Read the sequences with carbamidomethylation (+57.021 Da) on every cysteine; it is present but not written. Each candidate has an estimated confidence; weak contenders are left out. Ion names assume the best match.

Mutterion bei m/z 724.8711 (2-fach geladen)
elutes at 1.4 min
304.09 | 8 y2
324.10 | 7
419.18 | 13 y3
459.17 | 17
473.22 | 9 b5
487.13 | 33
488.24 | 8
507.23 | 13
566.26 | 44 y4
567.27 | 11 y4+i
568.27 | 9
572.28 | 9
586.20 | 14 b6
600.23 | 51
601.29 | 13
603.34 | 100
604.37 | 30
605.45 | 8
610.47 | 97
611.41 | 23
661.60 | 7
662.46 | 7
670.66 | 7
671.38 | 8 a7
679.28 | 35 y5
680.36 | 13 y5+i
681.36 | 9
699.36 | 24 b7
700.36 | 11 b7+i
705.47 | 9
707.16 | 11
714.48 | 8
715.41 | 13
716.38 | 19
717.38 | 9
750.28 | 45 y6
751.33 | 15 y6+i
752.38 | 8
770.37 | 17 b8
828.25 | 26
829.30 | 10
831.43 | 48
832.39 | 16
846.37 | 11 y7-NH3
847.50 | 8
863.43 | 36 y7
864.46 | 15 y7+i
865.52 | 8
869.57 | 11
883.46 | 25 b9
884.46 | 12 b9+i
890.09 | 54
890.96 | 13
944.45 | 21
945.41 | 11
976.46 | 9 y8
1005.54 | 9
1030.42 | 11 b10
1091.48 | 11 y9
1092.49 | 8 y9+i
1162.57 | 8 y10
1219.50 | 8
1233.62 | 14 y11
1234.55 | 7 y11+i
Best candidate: SQAADILALFDER (99%)
Formula: C63H101N17O22
Error: -2.1 ppm
Explained intensity: 36%
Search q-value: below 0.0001
Order not fixed by the main ion series: S1-Q2, E12-R13

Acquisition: Peptides were generated by digestion with trypsin. Acquisition instrument: LTQ Orbitrap Velos. Fragment tolerance: 0.5 m/z.